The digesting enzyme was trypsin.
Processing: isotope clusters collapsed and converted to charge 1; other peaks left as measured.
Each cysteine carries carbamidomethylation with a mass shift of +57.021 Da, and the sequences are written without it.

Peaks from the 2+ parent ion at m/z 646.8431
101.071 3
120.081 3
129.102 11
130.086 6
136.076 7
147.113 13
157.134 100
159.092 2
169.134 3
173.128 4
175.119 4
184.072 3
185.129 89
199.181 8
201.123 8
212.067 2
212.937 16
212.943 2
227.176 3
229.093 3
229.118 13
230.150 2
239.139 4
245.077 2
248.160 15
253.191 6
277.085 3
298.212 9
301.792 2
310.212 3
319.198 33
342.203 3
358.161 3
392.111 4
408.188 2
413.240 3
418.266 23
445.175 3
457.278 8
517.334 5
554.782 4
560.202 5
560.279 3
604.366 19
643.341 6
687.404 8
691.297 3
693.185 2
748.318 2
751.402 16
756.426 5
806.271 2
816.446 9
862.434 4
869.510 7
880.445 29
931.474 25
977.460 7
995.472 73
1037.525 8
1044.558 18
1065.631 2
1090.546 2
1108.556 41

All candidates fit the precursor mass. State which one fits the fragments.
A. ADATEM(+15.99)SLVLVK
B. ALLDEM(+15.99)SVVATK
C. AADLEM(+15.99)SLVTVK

Option B: ALLDEM(+15.99)SVVATK. Matches (b and y ions) = 1 for A, 14 for B and 1 for C.

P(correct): 99%
Annotated peaks:
147.113  y1
248.160  y2
319.198  y3
418.266  y4
517.334  y5
604.366  y6
751.402  y7
880.445  y8
995.472  y9
1108.556  y10
554.782  y10++
185.129  b2
298.212  b3
413.240  b4
129.102  y1-H2O
130.086  y1-NH3
230.150  y2-H2O
687.404  y7-CH4SO
816.446  y8-CH4SO
862.434  y8-H2O
931.474  y9-CH4SO
977.460  y9-H2O
1044.558  y10-CH4SO
1090.546  y10-H2O
157.134  a2
199.181  int. LL-CO
201.123  int. LD-CO
227.176  int. LL
229.118  int. LD
245.077  int. DE
277.085  int. EM(+15.99)
342.203  int. LLD
358.161  int. LDE
392.111  int. DEM(+15.99)